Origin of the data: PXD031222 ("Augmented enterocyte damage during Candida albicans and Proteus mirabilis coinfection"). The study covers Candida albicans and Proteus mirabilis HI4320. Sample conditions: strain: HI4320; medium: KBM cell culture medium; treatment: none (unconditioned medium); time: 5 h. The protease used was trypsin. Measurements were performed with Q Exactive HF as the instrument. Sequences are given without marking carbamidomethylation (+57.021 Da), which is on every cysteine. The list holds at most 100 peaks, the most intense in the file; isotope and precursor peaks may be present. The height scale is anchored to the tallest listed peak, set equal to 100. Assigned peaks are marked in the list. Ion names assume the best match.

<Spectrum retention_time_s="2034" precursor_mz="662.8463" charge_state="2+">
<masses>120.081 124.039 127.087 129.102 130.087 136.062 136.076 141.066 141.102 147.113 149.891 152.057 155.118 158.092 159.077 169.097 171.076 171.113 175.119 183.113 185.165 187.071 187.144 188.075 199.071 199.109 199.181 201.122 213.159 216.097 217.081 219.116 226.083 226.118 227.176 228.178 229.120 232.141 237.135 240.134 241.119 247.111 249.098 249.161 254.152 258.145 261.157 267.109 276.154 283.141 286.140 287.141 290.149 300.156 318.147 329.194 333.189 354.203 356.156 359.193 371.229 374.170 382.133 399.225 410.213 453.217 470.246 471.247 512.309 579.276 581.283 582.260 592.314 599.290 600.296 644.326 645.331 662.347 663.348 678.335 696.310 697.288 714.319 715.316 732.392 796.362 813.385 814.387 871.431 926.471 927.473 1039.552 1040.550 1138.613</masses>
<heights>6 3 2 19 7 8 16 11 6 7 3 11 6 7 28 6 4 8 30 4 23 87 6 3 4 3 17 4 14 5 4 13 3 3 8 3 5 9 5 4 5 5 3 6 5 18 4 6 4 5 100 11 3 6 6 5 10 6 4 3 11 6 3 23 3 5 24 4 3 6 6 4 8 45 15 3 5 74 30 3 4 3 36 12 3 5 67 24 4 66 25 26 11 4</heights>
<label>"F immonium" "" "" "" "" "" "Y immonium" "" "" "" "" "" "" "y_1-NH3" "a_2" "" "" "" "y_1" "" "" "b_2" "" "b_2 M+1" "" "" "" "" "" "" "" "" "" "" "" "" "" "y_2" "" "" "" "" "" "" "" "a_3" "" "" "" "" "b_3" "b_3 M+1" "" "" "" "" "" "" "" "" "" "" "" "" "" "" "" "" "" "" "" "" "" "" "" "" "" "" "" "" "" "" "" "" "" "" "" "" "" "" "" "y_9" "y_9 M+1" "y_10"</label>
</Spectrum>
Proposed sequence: EGVRYRGAFGGR [likely, 75%] / another sequence or form [long shot, 25%]
Measured neutral mass: 1323.678 Da